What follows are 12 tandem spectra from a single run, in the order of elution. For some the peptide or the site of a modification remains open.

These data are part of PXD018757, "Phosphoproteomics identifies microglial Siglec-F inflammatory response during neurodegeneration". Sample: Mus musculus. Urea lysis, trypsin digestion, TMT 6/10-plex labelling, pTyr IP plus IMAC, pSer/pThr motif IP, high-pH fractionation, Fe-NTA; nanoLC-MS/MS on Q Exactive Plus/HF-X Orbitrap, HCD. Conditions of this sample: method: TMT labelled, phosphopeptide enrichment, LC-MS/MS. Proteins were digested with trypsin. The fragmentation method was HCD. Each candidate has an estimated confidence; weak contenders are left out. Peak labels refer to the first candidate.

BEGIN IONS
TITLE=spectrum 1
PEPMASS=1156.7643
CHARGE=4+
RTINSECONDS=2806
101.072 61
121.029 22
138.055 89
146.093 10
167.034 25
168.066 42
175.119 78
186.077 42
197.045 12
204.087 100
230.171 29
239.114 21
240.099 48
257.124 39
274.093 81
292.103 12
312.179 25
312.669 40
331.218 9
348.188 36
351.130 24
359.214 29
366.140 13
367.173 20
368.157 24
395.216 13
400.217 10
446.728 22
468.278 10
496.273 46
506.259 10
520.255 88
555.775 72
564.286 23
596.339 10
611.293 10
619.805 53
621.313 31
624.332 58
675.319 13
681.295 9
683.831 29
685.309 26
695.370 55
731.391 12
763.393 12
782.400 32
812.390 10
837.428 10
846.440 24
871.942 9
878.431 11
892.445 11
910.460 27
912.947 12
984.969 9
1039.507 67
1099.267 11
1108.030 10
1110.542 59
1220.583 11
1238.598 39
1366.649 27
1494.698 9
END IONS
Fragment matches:
101.072: imm Q
175.119: y1
230.171: intact tag
257.124: internal QQ
312.179: y2
312.669: b3(2+)
331.218: a1
348.188: b4(2+)
359.214: b1
395.216: y3-64
446.728: b6-18(2+)
468.278: a2
496.273: b2
520.255: b7(2+)
555.775: b8(2+)
596.339: a3
611.293: b9-17(2+)
619.805: b9(2+)
621.313: y5-64
624.332: b3
675.319: b10-17(2+)
683.831: b10(2+)
685.309: y5
695.370: b4
763.393: y10-98(2+)
782.400: b5
892.445: b6-18
910.460: b6
912.947: y13-98(2+)
1039.507: b7
1110.542: b8
1220.583: b9-18
1238.598: b9
1366.649: b10
Ranked matches:
  (+229.16)-EHQASQEAQQQQQQQGLS(+79.97)DQDSPDEK(+229.16)ERS(+79.97)PEM(+15.99)HR (prob. 50%)
  (+229.16)-EHQASQEAQQQQQQQGLS(+79.97)DQDS(+79.97)PDEK(+229.16)ERSPEM(+15.99)HR (prob. 25%)
  (+229.16)-EHQASQEAQQQQQQQGLSDQDS(+79.97)PDEK(+229.16)ERS(+79.97)PEM(+15.99)HR (prob. 10%)
The site of the modification is ambiguous.

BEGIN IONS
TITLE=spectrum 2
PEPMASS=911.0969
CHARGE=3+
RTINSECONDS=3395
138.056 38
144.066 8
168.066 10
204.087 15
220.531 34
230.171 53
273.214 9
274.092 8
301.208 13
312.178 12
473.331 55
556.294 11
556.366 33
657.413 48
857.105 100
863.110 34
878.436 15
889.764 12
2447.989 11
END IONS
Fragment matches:
230.171: intact tag
273.214: a1
301.208: b1
473.331: y2
556.294: b4-64
556.366: y6(2+)
657.413: y4
878.436: prec-98(3+)
889.764: prec-64(3+)
Ranked matches:
  (+229.16)-AM(+15.99)GDEDSDESGGGS(+79.97)PK(+229.16)PSPK(+229.16) (prob. 30%)
  (+229.16)-AM(+15.99)GDEDS(+79.97)DESGGGSPK(+229.16)PSPK(+229.16) (prob. 20%)
  (+229.16)-AM(+15.99)GDEDSDES(+79.97)GGGSPK(+229.16)PSPK(+229.16) (prob. 10%)
The site of the modification is ambiguous.

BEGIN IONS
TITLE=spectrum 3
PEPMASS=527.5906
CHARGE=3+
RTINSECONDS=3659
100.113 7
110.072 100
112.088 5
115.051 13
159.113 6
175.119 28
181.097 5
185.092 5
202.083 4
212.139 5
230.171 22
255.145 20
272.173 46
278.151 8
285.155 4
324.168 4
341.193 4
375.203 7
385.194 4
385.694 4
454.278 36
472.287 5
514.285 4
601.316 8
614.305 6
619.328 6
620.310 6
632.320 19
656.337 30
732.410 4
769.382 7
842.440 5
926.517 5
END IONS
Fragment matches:
110.072: imm H
112.088: imm R-17
175.119: y1
230.171: intact tag
255.145: y2-17
272.173: y2
341.193: y3-98
454.278: y4-98
514.285: b3-18
601.316: b4-18
614.305: y5-98
619.328: b4
732.410: b5
Ranked matches:
  (+229.16)-SSQSLHC(+57.02)LS(+79.97)PR (prob. 45%)
  (+229.16)-S(+79.97)SQSLHC(+57.02)LSPR (prob. 25%)
  (+229.16)-SS(+79.97)QSLHC(+57.02)LSPR (prob. 20%)
  (+229.16)-SSQS(+79.97)LHC(+57.02)LSPR (prob. 10%)
The site of the modification is ambiguous.

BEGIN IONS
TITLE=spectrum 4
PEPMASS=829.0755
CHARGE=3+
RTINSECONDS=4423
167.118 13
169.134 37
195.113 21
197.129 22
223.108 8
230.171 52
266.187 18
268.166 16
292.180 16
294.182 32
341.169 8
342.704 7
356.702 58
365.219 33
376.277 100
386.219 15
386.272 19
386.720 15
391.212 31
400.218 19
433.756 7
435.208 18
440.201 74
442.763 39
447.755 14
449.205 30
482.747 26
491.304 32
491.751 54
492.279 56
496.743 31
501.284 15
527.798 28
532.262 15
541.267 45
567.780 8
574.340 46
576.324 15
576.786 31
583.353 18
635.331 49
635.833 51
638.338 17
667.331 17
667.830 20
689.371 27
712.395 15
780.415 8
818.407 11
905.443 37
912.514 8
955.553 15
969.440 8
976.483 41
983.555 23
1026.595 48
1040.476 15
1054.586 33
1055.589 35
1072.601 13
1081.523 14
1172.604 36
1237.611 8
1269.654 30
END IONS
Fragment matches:
167.118: internal PP-28
169.134: internal PV-28
195.113: internal PP
197.129: internal PV
230.171: intact tag
268.166: internal PVA
292.180: b3-98(2+)
294.182: internal PPV
341.169: b3(2+)
356.702: b4-98(2+)
365.219: internal APPV
376.277: y1
386.272: b1
400.218: b5-98(2+)
440.201: b5-18(2+)
449.205: b5(2+)
491.304: y2
492.279: b7-98(2+)
496.743: b6-18(2+)
527.798: b8-98(2+)
532.262: b7-18(2+)
541.267: b7(2+)
567.780: b8-18(2+)
574.340: y3-64
576.324: b9-98(2+)
576.786: b8(2+)
583.353: b3-98
635.331: y10-64(2+)
635.833: y10-64(2+) isotope
638.338: y3
667.331: y10(2+)
667.830: y10(2+) isotope
689.371: y4-64
712.395: b4-98
818.407: y5-64
905.443: y6-64
912.514: b6-98
969.440: y6
976.483: y7-64
983.555: b7-98
1040.476: y7
1054.586: b8-98
1055.589: b8-98 isotope
1081.523: b7
1172.604: y9-64
1269.654: y10-64
Ranked matches:
  (+229.16)-RQS(+79.97)ESIAAPPVASEDM(+15.99)DK(+229.16) (prob. 99%)
Molecular formula: C95[13C]8H172N25[15N]2O39PS
Calculated monoisotopic mass: 2484.1973 Da
Precursor mass error: +3.0 ppm

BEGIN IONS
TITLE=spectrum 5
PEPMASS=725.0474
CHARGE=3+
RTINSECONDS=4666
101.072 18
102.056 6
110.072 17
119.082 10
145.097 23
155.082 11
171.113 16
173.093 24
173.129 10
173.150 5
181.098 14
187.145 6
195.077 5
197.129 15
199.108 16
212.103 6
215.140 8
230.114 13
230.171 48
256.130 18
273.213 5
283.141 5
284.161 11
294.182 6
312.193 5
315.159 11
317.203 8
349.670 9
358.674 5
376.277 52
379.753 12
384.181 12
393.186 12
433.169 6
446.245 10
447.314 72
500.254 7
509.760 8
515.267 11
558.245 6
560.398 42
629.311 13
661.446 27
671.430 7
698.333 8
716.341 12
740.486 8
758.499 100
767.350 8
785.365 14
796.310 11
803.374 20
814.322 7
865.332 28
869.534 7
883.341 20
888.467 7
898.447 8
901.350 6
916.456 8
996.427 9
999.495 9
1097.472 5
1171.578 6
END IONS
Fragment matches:
101.072: imm Q
102.056: imm E
145.097: internal TA-28
155.082: internal TA-18
171.113: internal PT-28
173.093: internal TA
181.098: internal PT-18
187.145: internal IT-28
197.129: internal IT-18
199.108: internal PT
212.103: internal TQ-18
215.140: internal IT
230.114: internal TQ
230.171: intact tag
294.182: internal PTL-18
312.193: internal PTL
317.203: b1
376.277: y1
379.753: y5(2+)
446.245: b2
447.314: y2
515.267: b3-98
560.398: y3
629.311: b4-98
661.446: y4
716.341: b5-98
740.486: y5-18
758.499: y5
796.310: b5-18
803.374: b6-98
814.322: b5
869.534: y6-17
883.341: b6-18
901.350: b6
916.456: b7-98
996.427: b7-18
1097.472: b8-18
Ranked matches:
  (+229.16)-SES(+79.97)NSSITATQPTLAK(+229.16) (prob. 99%)
Molecular formula: C83[13C]8H156N21[15N]2O35P
Calculated monoisotopic mass: 2172.1081 Da
Precursor mass error: +5.6 ppm

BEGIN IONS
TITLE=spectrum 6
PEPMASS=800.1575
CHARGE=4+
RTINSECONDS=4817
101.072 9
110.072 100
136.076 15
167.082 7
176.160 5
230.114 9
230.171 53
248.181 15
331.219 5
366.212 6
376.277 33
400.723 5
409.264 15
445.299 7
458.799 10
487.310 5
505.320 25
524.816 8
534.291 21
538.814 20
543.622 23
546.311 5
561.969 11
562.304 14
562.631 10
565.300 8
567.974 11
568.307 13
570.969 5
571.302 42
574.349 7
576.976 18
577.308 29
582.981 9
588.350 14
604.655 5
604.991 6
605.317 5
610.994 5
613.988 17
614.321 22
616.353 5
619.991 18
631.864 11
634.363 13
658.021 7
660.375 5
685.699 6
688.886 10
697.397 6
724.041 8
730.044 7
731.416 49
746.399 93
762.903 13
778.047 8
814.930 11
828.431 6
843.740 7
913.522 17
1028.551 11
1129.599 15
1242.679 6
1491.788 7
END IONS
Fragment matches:
101.072: imm Q
110.072: imm H
230.114: internal TQ
230.171: intact tag
331.219: b1
366.212: y4(2+)
376.277: y1
400.723: y5-98(2+)
409.264: b3(2+)
458.799: b4(2+)
487.310: y2-18
505.320: y2
538.814: b5(2+)
543.622: b11(3+)
565.300: y8-98(2+)
577.308: b12(3+)
588.350: b6(2+)
616.353: y3-18
619.991: b13(3+)
631.864: b7(2+)
634.363: y3
660.375: b8(2+)
688.886: b9(2+)
731.416: y4
746.399: b10(2+)
814.930: b11(2+)
913.522: y6-98
1028.551: y7-98
1129.599: y8-98
1242.679: y9-98
1491.788: b10
Ranked matches:
  (+229.16)-TK(+229.16)EVC(+57.02)VSGGDHTQLTDLS(+79.97)PEEK(+229.16) (prob. 99%)
Molecular formula: C124[13C]12H225N31[15N]3O49PS
Calculated monoisotopic mass: 3196.5932 Da
Precursor mass error: +2.4 ppm

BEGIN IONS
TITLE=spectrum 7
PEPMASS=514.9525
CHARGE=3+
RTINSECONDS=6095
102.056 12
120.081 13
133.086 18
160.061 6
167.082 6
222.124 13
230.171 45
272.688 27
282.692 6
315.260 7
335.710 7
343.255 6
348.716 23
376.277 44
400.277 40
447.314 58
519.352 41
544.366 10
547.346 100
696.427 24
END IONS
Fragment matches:
120.081: imm F
230.171: intact tag
272.688: y3(2+)
315.260: a1
343.255: b1
376.277: y1
400.277: b2
447.314: y2
519.352: a3
544.366: y3
547.346: b3
Ranked matches:
  (+229.16)-IGFPSTS(+79.97)PAK(+229.16) (prob. 55%)
  (+229.16)-IGFPS(+79.97)TSPAK(+229.16) (prob. 25%)
  (+229.16)-IGFPST(+79.97)SPAK(+229.16) (prob. 15%)
The site of the modification is ambiguous.

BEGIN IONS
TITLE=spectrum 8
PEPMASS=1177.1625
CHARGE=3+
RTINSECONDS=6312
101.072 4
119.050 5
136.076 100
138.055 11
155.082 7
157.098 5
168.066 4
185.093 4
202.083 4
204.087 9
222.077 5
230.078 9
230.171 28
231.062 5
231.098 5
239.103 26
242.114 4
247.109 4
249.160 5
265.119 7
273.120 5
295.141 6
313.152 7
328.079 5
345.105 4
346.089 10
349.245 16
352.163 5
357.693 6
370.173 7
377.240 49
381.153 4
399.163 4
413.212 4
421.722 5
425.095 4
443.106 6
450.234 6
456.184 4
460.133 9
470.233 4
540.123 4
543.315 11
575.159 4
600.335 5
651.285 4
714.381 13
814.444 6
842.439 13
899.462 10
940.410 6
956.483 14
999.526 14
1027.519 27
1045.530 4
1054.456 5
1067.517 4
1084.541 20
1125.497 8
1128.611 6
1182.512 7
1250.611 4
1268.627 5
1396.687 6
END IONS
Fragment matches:
101.072: imm Q
136.076: imm Y
155.082: internal GP
157.098: internal PS-28
185.093: internal PS
202.083: internal GSG
230.078: internal DN
230.171: intact tag
231.062: internal DD
231.098: internal TE
239.103: y2
242.114: internal GPS
247.109: internal YT-18
265.119: internal YT
273.120: internal SQG
295.141: internal PSQ-18
313.152: internal PSQ
345.105: internal DND
346.089: internal DDD
349.245: a1
370.173: internal GPSQ
377.240: b1
460.133: internal DNDD
543.315: b3-98
600.335: b4-98
714.381: b5-98
842.439: b6-98
899.462: b7-98
940.410: b6
956.483: b8-98
1027.519: b9-98
1054.456: b8
1084.541: b10-98
1125.497: b9
1182.512: b10
1268.627: b12-98
1396.687: b13-98
Ranked matches:
  (+229.16)-FPS(+79.97)GNQGGAGPSQGSGGGTGGSVYTEDNDDDLYG (prob. 90%)
Molecular formula: C140[13C]4H211N39[15N]O62P
Calculated monoisotopic mass: 3528.4430 Da
Precursor mass error: +6.4 ppm

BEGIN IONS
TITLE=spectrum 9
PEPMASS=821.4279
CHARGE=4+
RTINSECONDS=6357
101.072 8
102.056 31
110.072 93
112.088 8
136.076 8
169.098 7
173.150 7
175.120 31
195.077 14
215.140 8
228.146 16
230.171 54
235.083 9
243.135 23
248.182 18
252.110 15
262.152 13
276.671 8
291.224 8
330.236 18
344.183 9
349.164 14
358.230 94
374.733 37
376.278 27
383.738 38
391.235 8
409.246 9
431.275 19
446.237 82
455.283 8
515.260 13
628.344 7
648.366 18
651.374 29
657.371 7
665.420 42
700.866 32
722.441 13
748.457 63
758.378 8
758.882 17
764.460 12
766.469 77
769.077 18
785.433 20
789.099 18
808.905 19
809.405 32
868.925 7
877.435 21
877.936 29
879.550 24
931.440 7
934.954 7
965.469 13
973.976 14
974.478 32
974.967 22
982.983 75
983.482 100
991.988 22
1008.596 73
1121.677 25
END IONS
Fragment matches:
101.072: imm Q
102.056: imm E
110.072: imm H
112.088: imm R-17
175.120: y1
215.140: internal LT
230.171: intact tag
243.135: internal LE
252.110: internal NH
262.152: y2
330.236: a1
344.183: internal TLE
349.164: internal PNH
358.230: b1
409.246: internal PPLT
446.237: y4
455.283: b2
515.260: y5-98
628.344: y6-98
651.374: internal PPLTLE
665.420: b4
700.866: y13-98(2+)
748.457: b5-18
758.378: y14-98(2+)
766.469: b5
808.905: y15-98(2+)
809.405: y15-98(2+) isotope
877.435: y16-98(2+)
877.936: y16-98(2+) isotope
879.550: b6
982.983: y18-98(2+)
983.482: y18-98(2+) isotope
1008.596: b7
1121.677: b8
Ranked matches:
  (+229.16)-QPPLTLELVPNHTDSLNSSQRLS(+79.97)PSSR (prob. 90%)
Molecular formula: C134[13C]4H230N40[15N]O49P
Calculated monoisotopic mass: 3281.6608 Da
Precursor mass error: +6.6 ppm

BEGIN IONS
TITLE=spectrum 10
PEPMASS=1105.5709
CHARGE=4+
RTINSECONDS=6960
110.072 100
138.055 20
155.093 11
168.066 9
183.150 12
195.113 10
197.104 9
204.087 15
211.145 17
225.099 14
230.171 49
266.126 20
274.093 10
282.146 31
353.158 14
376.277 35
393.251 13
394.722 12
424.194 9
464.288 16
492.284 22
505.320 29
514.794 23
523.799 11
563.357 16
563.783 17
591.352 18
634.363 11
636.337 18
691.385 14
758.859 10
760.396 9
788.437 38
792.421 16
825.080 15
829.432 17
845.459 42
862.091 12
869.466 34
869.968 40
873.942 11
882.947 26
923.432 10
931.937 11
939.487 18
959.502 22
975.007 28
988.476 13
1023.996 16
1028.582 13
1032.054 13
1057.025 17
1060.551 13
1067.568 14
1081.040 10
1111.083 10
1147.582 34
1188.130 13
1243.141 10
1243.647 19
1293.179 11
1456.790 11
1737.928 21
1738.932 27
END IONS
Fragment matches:
110.072: imm H
183.150: internal PL-28
195.113: internal PP
197.104: internal SH-28
211.145: internal PL
225.099: internal SH
230.171: intact tag
266.126: internal HQ
282.146: internal PPS
353.158: internal SHQ
376.277: y1
393.251: b3-98(2+)
394.722: y5(2+)
424.194: internal ASHQ
492.284: internal PPSPL
505.320: y2
514.794: b5-98(2+)
563.783: b5(2+)
591.352: internal PPSPLV
634.363: y3
636.337: b8-98(2+)
691.385: y4
758.859: b9(2+)
760.396: b10-98(2+)
788.437: y5
845.459: y6
869.466: y15(2+)
869.968: y15(2+) isotope
882.947: b13-98(2+)
931.937: b13(2+)
939.487: b14-98(2+)
959.502: y7
975.007: b15-98(2+)
988.476: b14(2+)
1023.996: b15(2+)
1028.582: b5-98
1060.551: y8
1147.582: y9
1243.141: b20-98(2+)
1243.647: b20-98(2+) isotope
1456.790: y12
1737.928: y15
1738.932: y15 isotope
Ranked matches:
  (+229.16)-EK(+229.16)S(+79.97)QDGGEFTSTGLALASHQVPPSPLVSTNGPGEEK(+229.16) (prob. 99%)
Molecular formula: C180[13C]12H308N46[15N]3O67P
Calculated monoisotopic mass: 4418.2251 Da
Precursor mass error: +6.6 ppm

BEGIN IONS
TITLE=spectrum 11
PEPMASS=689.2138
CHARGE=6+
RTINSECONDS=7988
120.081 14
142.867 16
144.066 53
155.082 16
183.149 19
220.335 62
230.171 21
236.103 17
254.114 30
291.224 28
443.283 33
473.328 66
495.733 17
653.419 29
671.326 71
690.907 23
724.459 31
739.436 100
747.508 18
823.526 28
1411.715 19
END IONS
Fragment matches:
155.082: internal GP
230.171: intact tag
443.283: b3
473.328: y2
653.419: b5
690.907: y9(2+)
724.459: b6
739.436: y10(2+)
823.526: b7
Ranked matches:
  (+229.16)-VGGPLAVLGPSRSSEDLAGPLPS(+79.97)SVPSSTTSSK(+229.16)PK(+229.16) (prob. 15%)
  (+229.16)-VGGPLAVLGPSRSS(+79.97)EDLAGPLPSSVPSSTTSSK(+229.16)PK(+229.16) (prob. 10%)
  (+229.16)-VGGPLAVLGPSRS(+79.97)SEDLAGPLPSSVPSSTTSSK(+229.16)PK(+229.16) (prob. 10%)
  (+229.16)-VGGPLAVLGPS(+79.97)RSSEDLAGPLPSSVPSSTTSSK(+229.16)PK(+229.16) (prob. 10%)
The site of the modification is ambiguous.

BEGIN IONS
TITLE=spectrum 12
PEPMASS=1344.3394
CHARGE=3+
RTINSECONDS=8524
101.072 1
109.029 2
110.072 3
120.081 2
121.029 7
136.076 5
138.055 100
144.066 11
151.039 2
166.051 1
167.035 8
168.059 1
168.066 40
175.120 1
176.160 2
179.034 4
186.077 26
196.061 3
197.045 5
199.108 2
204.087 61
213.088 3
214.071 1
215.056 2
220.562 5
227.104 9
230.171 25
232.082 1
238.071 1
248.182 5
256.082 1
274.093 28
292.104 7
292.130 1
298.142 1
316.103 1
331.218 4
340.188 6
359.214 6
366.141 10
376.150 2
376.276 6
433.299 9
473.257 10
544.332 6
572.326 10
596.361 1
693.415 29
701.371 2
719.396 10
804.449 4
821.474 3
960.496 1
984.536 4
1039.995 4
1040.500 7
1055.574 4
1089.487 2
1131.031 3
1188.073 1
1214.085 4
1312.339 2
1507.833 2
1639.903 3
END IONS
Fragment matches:
101.072: imm Q
120.081: imm F
136.076: imm Y
230.171: intact tag
298.142: internal APE
331.218: a1
340.188: internal PEI
359.214: b1
376.150: internal PDY
376.276: y1
433.299: y2
473.257: b2
544.332: a3
572.326: b3
596.361: y3
693.415: y4
719.396: b4
804.449: y5-17
821.474: y5
960.496: b7
984.536: y6
1039.995: b17-98(2+)
1040.500: b17-98(2+) isotope
1055.574: y7
1507.833: y11
Ranked matches:
  (+229.16)-ENVFPGSTTRTFC(+57.02)GT(+79.97)PDYIAPEIIAYQPYGK(+229.16) (prob. 30%)
  (+229.16)-ENVFPGSTTRT(+79.97)FC(+57.02)GTPDYIAPEIIAYQPYGK(+229.16) (prob. 20%)
  (+229.16)-ENVFPGST(+79.97)TRTFC(+57.02)GTPDYIAPEIIAYQPYGK(+229.16) (prob. 20%)
  (+229.16)-ENVFPGSTT(+79.97)RTFC(+57.02)GTPDYIAPEIIAYQPYGK(+229.16) (prob. 15%)
The site of the modification is ambiguous.